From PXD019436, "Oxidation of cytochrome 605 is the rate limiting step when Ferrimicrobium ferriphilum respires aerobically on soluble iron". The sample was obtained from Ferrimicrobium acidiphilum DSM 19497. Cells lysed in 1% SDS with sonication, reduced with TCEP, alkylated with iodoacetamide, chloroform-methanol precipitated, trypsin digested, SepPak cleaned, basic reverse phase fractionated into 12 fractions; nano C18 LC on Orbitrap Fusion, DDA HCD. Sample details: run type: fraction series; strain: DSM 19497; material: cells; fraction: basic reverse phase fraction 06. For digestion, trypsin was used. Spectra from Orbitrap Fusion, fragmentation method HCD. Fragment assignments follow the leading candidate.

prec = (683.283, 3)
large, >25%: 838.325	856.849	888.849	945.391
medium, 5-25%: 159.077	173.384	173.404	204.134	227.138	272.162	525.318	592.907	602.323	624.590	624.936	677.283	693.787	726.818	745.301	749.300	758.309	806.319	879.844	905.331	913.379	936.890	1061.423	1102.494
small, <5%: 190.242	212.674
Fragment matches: 204.134 is y2, 745.301 is y6, 905.331 is y7, 1061.423 is y9, 693.787 is y12(2+), 758.309 is y13(2+), 838.325 is y14(2+), 888.849 is y15(2+), 945.391 is y16(2+), 159.077 is b2, 272.162 is b3, 749.300 is y13-18(2+), 856.849 is y15-64(2+), 879.844 is y15-18(2+), 677.283 is precursor-18(3+)
Putative peptide: SALTC[+57.0215]ETSHGVC[+57.0215]AM[+15.9949]C[+57.0215]YGK, high, 99%
Molecular formula: C81H130N24O30S4 | Share of listed intensity explained: 72% | Bond coverage: 9 of 17 | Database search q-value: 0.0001 | Taxon: Ferrimicrobium acidiphilum | Neutral mass: 2046.827 Da | Order not fixed by the main ion series: S1-A2, T7-H9, G10-V11, A13-Y16, G17-K18